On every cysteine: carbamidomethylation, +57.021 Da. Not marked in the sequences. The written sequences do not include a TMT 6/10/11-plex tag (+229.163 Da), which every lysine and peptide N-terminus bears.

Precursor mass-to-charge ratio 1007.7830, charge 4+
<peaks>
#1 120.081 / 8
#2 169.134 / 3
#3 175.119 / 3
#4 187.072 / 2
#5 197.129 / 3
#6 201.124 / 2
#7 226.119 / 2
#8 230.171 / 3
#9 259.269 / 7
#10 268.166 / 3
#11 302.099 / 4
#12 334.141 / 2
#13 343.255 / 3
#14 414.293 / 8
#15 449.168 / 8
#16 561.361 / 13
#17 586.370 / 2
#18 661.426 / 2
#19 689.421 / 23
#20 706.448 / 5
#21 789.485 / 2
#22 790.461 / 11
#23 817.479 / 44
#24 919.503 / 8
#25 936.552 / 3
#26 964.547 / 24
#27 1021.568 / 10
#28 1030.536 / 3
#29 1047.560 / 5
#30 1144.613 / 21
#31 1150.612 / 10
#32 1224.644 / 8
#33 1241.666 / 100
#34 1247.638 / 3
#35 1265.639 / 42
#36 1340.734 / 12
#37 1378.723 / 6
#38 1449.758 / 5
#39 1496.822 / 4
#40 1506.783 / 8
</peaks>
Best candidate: LAFQQFGEDIAGVIVEPVAGNM[+15.9949]GVVPPQEGFLQGLR (confidence 99%)
Modified residues: oxidation on M22; Theoretical neutral mass: 4027.1080 Da; Precursor error: -1.3 ppm; Share of listed intensity explained: 97%; Backbone bonds with an ion: 21 of 35; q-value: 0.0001; Organism: Bacillus subtilis; Residues whose order the peaks leave open: V13-M22, G23-V24, G30-F31, L32-L35
Identified fragments: 175.119 (y1), 586.370 (y5), 790.461 (y7), 919.503 (y8), 1047.560 (y9), 1144.613 (y10), 1241.666 (y11), 1340.734 (y12), 1496.822 (y14), 343.255 (b1), 414.293 (b2), 561.361 (b3), 689.421 (b4), 817.479 (b5), 964.547 (b6), 1021.568 (b7), 1150.612 (b8), 1265.639 (b9), 1378.723 (b10), 1449.758 (b11), 1506.783 (b12), 1030.536 (y9-NH3), 1224.644 (y11-NH3), 1247.638 (b9-H2O), 661.426 (a4), 789.485 (a5), 936.552 (a6), 169.134 (internal-PV-CO), 187.072 (internal-GE), 197.129 (internal-PV), 226.119 (internal-PQ), 268.166 (internal-PVA), 302.099 (internal-GED), 334.141 (internal-FGE), 449.168 (internal-FGED), 120.081 (Imm-F), 230.171 (intact tag)

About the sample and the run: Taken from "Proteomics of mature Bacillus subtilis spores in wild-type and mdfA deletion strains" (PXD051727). The sample is from Bacillus subtilis PY79. Conditions of this sample: strain: PY79; material: mature spores; extract: high pH reversed-phase peptide fraction; fraction: 5. Protein digestion was performed with trypsin. The instrument was Orbitrap Fusion.